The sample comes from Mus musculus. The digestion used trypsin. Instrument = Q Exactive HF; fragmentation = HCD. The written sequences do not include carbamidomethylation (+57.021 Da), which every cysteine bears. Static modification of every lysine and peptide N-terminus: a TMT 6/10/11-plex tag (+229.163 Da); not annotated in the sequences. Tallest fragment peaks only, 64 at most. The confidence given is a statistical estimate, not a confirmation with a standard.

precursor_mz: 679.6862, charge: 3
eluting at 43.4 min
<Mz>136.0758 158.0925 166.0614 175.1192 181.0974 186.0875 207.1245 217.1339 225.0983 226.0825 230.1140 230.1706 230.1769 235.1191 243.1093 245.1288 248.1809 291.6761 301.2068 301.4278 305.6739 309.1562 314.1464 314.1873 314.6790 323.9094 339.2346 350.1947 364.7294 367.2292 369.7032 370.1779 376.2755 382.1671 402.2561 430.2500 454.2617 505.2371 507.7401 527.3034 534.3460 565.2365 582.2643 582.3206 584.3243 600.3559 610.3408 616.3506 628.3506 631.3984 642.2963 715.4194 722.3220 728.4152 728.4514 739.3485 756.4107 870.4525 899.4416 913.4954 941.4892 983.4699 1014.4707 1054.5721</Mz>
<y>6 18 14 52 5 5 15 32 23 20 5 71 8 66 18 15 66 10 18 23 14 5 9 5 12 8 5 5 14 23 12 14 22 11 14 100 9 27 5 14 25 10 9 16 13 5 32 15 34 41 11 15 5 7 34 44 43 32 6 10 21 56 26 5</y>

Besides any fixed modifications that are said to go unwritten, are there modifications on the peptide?
No reportable modification.

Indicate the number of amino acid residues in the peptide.
Residues: 17.

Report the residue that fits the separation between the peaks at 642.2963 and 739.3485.
The spacing of 97.0522 matches proline (P), whose residue mass is 97.0528.

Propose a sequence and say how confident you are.
AEPTQNALPFPHSAGDR
Estimated confidence: 0.99

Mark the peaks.
y1 +R at 175.12, y5 at 505.24, y6 +H at 642.30, y7 +P at 739.35, y7++ at 370.18, y9 +PF at 983.47, b1 +A at 301.21, b2 +E at 430.25, b3 +P at 527.30, b4 +T at 628.35, b5 +Q at 756.41, b6 +N at 870.45, b7 +A at 941.49, b8 +L at 1054.57, y1-NH3 at 158.09, y7-NH3 at 722.32, b4-H2O at 610.34, a2 at 402.26, a4 at 600.36, a5 at 728.42, a7 at 913.50, internal NA at 186.09, internal PH-CO at 207.12, internal PF-CO at 217.13, internal HS at 225.10, internal TQ at 230.11, internal PH at 235.12, internal QN at 243.11, internal PF at 245.13, internal QNA at 314.15, internal PHSAGD at 565.24, cleaved tag at 230.17

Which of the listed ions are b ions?
b1, b2, b3, b4, b5, b6, b7 and b8.

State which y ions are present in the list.
y1, y5, y6, y7 and y9.